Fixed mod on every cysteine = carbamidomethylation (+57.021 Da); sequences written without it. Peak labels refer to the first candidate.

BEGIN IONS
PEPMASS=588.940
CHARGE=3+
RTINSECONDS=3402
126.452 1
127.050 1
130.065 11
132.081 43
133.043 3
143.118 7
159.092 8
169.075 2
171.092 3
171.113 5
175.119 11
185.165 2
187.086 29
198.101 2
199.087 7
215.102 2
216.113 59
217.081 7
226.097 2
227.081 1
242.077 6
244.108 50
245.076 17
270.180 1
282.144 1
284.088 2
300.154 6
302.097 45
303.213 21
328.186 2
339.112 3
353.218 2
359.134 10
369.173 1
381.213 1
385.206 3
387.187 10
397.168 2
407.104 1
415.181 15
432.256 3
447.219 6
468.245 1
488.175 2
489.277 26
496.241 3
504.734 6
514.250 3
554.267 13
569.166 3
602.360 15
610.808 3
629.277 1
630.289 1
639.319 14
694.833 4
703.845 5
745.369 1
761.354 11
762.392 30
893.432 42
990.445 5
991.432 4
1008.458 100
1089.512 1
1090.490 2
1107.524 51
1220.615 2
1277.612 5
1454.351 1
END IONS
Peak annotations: 175.119 y1 | 303.213 y2 | 432.256 y3 | 489.277 y4 | 602.360 y5 | 762.392 y6 | 893.432 y7 | 447.219 y7^2 | 1008.458 y8 | 504.734 y8^2 | 1107.524 y9 | 554.267 y9^2 | 1220.615 y10 | 610.808 y10^2 | 639.319 y11^2 | 703.845 y12^2 | 761.354 y13^2 | 244.108 b2 | 359.134 b3 | 488.175 b4 | 745.369 y6-NH3 | 990.445 y8-H2O | 991.432 y8-NH3 | 1089.512 y9-H2O | 694.833 y12-H2O^2 | 226.097 b2-H2O | 216.113 a2 | 143.118 int(GL-CO) | 171.113 int(GL) | 215.102 int(VD) | 217.081 int(DE-CO) | 245.076 int(DE) | 270.180 int(GLV) | 282.144 int(EGL-H2O) | 284.088 int(DEG-H2O) | 300.154 int(EGL) | 302.097 int(DEG) | 328.186 int(LVD) | 385.206 int(GLVD) | 407.104 int(DMC) | 415.181 int(DEGL) | 133.043 imm(C(cam)) | 159.092 imm(W)
Suggested sequence: GWDEGLVDMCIGEKR, probability 99%
Formula: C74H117N21O25S2
Calculated mass: 1763.7971 Da
Backbone bonds with an ion: 13 of 14
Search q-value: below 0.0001
Protein match: peptidylprolyl isomerase (SMACR_07387, A0A8S8ZNB5)
Species: Sordaria macrospora
Residues the ladder does not order: G1-W2

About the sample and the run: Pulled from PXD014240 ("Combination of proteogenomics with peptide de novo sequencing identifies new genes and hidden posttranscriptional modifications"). Material from Sordaria macrospora was analysed. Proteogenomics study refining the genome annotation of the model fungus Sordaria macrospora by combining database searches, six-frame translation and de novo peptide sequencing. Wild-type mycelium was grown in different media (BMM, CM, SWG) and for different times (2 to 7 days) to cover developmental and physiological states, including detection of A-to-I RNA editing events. Experimental condition: strain: R19027 (wild type); genotype: wild type; genome: PRJNA391581; material: mycelium; time: 7 days; medium: BMM liquid medium; method: trypsin digestion, pH 8. The protease here was trypsin.